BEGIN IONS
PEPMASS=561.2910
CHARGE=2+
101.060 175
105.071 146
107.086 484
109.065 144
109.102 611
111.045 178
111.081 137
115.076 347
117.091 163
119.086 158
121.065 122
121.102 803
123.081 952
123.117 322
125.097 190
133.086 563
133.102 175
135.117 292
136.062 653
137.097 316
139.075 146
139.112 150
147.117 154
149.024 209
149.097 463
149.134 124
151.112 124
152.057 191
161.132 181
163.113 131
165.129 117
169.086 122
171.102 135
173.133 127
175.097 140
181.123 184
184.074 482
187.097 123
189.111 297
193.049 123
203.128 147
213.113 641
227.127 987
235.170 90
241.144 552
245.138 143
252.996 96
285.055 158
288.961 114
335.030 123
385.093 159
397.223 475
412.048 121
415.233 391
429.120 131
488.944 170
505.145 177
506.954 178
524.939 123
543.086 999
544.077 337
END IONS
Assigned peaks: {"b4": 397.223}
Proposed peptides:
* KGNPTWYQK (low)
Measured neutral mass: 1120.567 Da

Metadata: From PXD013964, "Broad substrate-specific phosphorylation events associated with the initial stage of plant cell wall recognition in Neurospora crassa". Sample organism: Neurospora crassa. Recorded for this sample: strain: FGSC 2489; genotype: wild type; medium: Vogel's salts, pre-grown on 2% sucrose; treatment: D-galacturonic acid + L-rhamnose; dose: 1 mM each; time: 2 minute; extract: IMAC phosphopeptide enrichment. Proteins were proteolysed with trypsin. Instrument = Q Exactive.